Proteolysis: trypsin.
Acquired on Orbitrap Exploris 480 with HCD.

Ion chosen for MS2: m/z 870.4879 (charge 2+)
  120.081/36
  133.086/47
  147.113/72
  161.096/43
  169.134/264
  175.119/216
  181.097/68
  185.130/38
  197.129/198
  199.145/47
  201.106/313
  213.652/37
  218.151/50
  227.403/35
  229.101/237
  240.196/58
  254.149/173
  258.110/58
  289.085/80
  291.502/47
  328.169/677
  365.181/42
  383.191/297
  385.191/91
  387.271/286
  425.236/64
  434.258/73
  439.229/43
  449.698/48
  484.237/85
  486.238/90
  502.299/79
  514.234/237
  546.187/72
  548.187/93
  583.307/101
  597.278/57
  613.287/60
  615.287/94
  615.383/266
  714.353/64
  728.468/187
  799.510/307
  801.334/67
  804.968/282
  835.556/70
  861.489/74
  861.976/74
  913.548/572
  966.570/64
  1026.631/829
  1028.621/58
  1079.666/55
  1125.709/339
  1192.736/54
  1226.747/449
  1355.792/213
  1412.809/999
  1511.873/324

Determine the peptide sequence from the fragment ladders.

For precursor m/z 870.4879 and charge 2+: neutral mass 1738.961 Da.

y ions in order from the C-terminus, measured from water plus a proton (19.018):
y1 175.119: +156.101 = R
y3 387.271: +212.152 = a mass that would fit L/I + V
y4 502.299: +115.028 = D
y5 615.383: +113.084 = L/I
y6 728.468: +113.085 = L/I
y7 799.510: +71.042 = A
y8 913.548: +114.038 = N
y9 1026.631: +113.083 = L/I
y10 1125.709: +99.078 = V
y11 1226.747: +101.038 = T
y12 1355.792: +129.045 = E
y13 1412.809: +57.017 = G
y14 1511.873: +99.064 = V
The last y ion falls 228.10 short of MH+, which corresponds to a mass that would fit D + L/I, or E + V, or M + P, or N + N

In the b series, reading runs from the N-terminus and begins at a proton (1.007):
b2 229.101: +228.094 = a mass that would fit D + L/I, or E + V, or M + P, or N + N
b3 328.169: +99.068 = V
b4 385.191: +57.022 = G
b5 514.234: +129.043 = E
b6 615.287: +101.053 = T
b7 714.353: +99.066 = V

Together the steps give <gap 228.094>VGETVLNALLD<gap 212.152>R, with each open stretch written as its mass. L = Leu or Ile.

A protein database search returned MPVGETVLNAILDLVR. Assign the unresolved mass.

228.094 Da is MP, whose residues add up to 228.093.
212.152 Da is LV, whose residues add up to 212.152.
The whole peptide comes to 1738.965 Da, against 1738.961 measured.

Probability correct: 0.99
Fragment assignments:
y13+ 1412.809
y9+ 1026.631
b3+ 328.169
y8+ 913.548
y11+ 1226.747
y10+ 1125.709
y14+ 1511.873
a2+ 201.106
y7+ 799.510
internal PVGE 383.191
y3+ 387.271
y15++ 804.968
y5+ 615.383
internal PV-CO 169.134
b2+ 229.101
b5+ 514.234
y1+ 175.119
y12+ 1355.792
internal PV 197.129
y6+ 728.468
internal PVG 254.149
internal PVGETV 583.307
b6+ 615.287
b4+ 385.191
a5+ 486.238
internal PVGET 484.237
y4+ 502.299
p-NH3++ 861.976
p-H2O++ 861.489
b7+ 714.353
internal AI 185.130